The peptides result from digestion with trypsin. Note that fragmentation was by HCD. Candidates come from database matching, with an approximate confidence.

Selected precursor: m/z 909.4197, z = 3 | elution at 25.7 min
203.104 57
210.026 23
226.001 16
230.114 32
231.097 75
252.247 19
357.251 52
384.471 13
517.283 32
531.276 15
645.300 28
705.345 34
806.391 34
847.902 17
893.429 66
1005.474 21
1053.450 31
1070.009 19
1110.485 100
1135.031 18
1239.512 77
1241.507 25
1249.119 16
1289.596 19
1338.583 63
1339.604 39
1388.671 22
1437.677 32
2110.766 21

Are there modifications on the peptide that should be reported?
Yes: carbamidomethylation on C16 and carbamidomethylation on C21.

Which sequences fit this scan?
TETQEESLNKEVVEGC(+57.02)STGMC(+57.02)PLK, confident, 99%

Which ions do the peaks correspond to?
y3 357.251
y4 517.283
y6 705.345
y7 806.391
y8 893.429
y9 1053.450
y10 1110.485
y11 1239.512
y12 1338.583
y13 1437.677
y15++ 847.902
b2 231.097
b11 1289.596
b11++ 645.300
b12 1388.671
a2 203.104
int. TQ 230.114

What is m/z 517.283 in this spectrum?
m/z 517.283 is identified as y4, representing the last 4 residues (CPLK), charge 1+.